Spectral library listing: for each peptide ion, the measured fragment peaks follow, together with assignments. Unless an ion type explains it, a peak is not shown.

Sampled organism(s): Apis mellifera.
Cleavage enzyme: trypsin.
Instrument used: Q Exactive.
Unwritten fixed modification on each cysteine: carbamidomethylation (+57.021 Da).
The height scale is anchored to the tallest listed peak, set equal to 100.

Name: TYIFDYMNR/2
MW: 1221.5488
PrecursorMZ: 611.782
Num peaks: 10
120.081 43 imm. F
136.076 60 imm. Y
158.092 5 y1-NH3
175.119 33 y1
237.123 100 a2
265.119 35 b2
583.264 43 y4
698.287 16 y5
845.351 67 y6
958.446 59 y7
Assignment confidence: 99%

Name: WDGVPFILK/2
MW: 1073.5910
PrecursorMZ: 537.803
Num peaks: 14
120.081 20 imm. F
129.102 29 y1-H2O
130.087 19 y1-NH3
147.113 35 y1
159.092 81 imm. W
260.197 24 y2
358.212 70 internal PFI
359.135 12 b3
373.282 17 y3
471.293 13 internal PFIL
520.351 19 y4
617.402 100 y5
773.493 21 y7
888.518 30 y8
Assignment confidence: 99%

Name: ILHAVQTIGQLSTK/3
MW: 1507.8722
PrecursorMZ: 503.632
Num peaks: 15
110.072 33 imm. H
129.102 35 y1-H2O
130.087 12 y1-NH3
147.113 21 y1
199.180 28 a2
227.175 20 b2
248.159 10 y2
335.192 20 y3
364.232 15 b3
435.270 18 b4
448.278 15 y4
534.340 25 b5
633.355 100 y6
745.428 19 b7-H2O
763.440 10 b7
Assignment confidence: 99%

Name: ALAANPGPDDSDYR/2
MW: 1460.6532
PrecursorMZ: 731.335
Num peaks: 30
115.087 2 internal AA-CO
143.081 3 internal AA
155.082 2 internal PG
157.134 9 a2
175.119 2 y1
185.128 15 b2
186.087 2 internal AN
212.103 2 internal NP
256.165 16 b3
257.124 6 internal AAN
299.208 2 a4
321.155 2 y2-NH3
327.203 3 b4
338.182 32 y2
367.163 2 internal PGPD
370.208 2 internal LAAN
424.218 2 b5-NH3
482.187 2 internal PGPDD
540.239 10 y4
655.269 11 y5
770.289 3 y6
867.347 17 y7
924.368 19 y8
1003.405 5 y9-H2O
1021.421 100 y9
1117.450 1 y10-H2O
1118.434 2 y10-NH3
1135.458 10 y10
1206.502 4 y11
1277.527 3 y12
Assignment confidence: 99%